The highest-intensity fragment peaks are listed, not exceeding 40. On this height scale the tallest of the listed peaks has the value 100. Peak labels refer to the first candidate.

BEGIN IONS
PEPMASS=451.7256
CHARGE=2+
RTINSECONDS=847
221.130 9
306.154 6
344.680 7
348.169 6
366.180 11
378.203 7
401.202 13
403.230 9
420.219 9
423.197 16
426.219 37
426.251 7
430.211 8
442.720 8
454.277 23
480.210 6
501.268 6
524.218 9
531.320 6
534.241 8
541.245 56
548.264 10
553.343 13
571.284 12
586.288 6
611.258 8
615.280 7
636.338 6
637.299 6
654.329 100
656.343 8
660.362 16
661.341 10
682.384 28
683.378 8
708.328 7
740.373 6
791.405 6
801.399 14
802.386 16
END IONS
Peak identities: 426.219 y3 +HNR, 541.245 y4 +D, 654.329 y5 +L, 801.399 y6 +F, 401.202 y6++, 524.218 y4-NH3, 637.299 y5-NH3, 221.130 a2, 442.720 precursor-H2O++
Possible identities: {"TFLDHNR": "99%"}
Modified residues: none; Elemental formula: C39H59N13O12; Monoisotopic mass: 901.4406 Da; Mass error: -4.4 ppm; Cleavages seen: 4 of 6; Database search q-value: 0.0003; Precursor neutral mass: 901.437 Da

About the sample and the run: Sample source (organism): Flavobacterium sp. F52. Sample conditions: strain: DSM2064 (UW101); material: whole cells; medium: minimal A medium with xyloglucan. Digestion was done with trypsin. The mass spectrometer used for acquisition was Orbitrap Fusion.